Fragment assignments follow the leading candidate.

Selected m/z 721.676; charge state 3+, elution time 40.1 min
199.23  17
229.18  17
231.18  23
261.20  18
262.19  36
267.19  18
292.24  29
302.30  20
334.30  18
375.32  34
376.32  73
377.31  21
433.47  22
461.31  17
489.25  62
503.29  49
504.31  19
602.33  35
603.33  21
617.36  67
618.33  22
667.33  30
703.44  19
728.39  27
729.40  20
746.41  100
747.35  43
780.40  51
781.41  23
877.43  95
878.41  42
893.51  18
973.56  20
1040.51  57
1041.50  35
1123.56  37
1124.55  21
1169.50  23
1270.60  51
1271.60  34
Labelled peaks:
262.19 → y2
375.32 → y3
503.29 → y5
617.36 → y6
746.41 → y7
877.43 → y8
1040.51 → y9
1169.50 → y10
1270.60 → y11
292.24 → b2
667.33 → b5
334.30 → b5^2
780.40 → b6
893.51 → b7
1123.56 → b9
728.39 → y7-H2O
504.31 → y5 13C
618.33 → y6 13C
747.35 → y7 13C
781.41 → b6 13C
878.41 → y8 13C
1041.50 → y9 13C
1124.55 → b9 13C
1271.60 → y11 13C
Proposed peptides: {"YKPM(ox)MIITEYMENGALDK": 0.50, "YKPMM(ox)IITEYMENGALDK": 0.45}
Localization is not certain.
Protein's organism: Mus musculus

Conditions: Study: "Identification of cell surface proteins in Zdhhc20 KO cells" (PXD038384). Sample source (organism): Mus musculus. Sample details: material: pancreatic cancer cells; genotype: wild type (parental); extract: cell surface biotinylation enrichment. The proteins had been digested by trypsin. Setup: Orbitrap Fusion Lumos, HCD. MS2 resolution: low (0.5 m/z tolerance).